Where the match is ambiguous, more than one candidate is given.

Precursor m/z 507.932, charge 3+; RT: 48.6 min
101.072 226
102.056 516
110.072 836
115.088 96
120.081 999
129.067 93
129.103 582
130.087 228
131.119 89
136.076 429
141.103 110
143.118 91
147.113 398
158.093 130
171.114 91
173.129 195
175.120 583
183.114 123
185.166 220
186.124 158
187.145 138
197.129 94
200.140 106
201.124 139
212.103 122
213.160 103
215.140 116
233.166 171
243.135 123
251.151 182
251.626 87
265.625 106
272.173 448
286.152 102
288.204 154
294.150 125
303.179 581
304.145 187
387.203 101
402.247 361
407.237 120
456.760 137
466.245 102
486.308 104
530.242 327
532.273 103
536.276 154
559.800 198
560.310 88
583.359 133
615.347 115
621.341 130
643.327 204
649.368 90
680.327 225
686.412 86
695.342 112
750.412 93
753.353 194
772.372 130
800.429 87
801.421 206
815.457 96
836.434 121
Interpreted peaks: imm(E) at 102.056, y1-H2O at 129.103, y1-NH3 at 130.087, y1 at 147.113, b4(2+) at 265.625, y2 at 294.150, b2 at 304.145, y3 at 407.237, b4-CH4SO at 466.245, b4 at 530.242, y4 at 536.276, b5 at 643.327, y5 at 649.368, y6-CH4SO at 686.412, y6 at 750.412, b6 at 772.372, y7-CH4SO at 815.457
Candidates:
#1 RM(ox)PELETLEIM(ox)K	99%
PTMs: oxidation on M2 and oxidation on M11
Elemental formula: C64H112N16O22S2
Cleavages seen: 9 of 11
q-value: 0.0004
Protein match: Pyruvate dehydrogenase phosphatase regulatory subunit, mitochondrial (PDPR, Q8NCN5)
Neutral mass: 1520.774 Da
Order not shown by the fragments: R1-M2, P3-E4

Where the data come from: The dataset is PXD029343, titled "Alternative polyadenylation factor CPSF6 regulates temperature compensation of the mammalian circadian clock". Material from Homo sapiens was analysed. Proteolytic enzyme: trypsin. Which instrument and fragmentation? Q Exactive HF and HCD.